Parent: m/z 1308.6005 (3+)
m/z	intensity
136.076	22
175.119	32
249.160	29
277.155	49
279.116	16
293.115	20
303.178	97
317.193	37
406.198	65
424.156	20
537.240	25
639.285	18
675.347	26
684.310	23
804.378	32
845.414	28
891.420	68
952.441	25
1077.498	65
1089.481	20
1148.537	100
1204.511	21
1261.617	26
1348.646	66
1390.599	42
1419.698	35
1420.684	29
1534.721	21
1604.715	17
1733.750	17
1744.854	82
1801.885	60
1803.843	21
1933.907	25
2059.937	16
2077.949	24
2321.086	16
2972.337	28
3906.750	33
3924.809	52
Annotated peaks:
175.119,y1
317.193,y3
845.414,y8
952.441,b8
1089.481,y10
1204.511,y11
1348.646,b12
1390.599,y12
1604.715,y14
1733.750,y15
2059.937,b18-H2O
2077.949,b18
2972.337,y26
Possible peptides:
#1 KGDEVEFFGPEIENFTHTIETIWDEDGNELDAAR: 90%
Molecular formula: C173H251N43O62
Theoretical neutral mass: 3922.7810 Da
Explained intensity: 26%
Backbone bonds with an ion: 11 of 33
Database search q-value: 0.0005
Protein: tRNA hydroxylation protein P1 (trhP1, O32034)
Organism: Bacillus subtilis

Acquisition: Sample organism: Bacillus subtilis subsp. subtilis str. 168. Sample details: strain: 168. The sample was digested using trypsin. The experiment used Q Exactive as its mass spectrometer.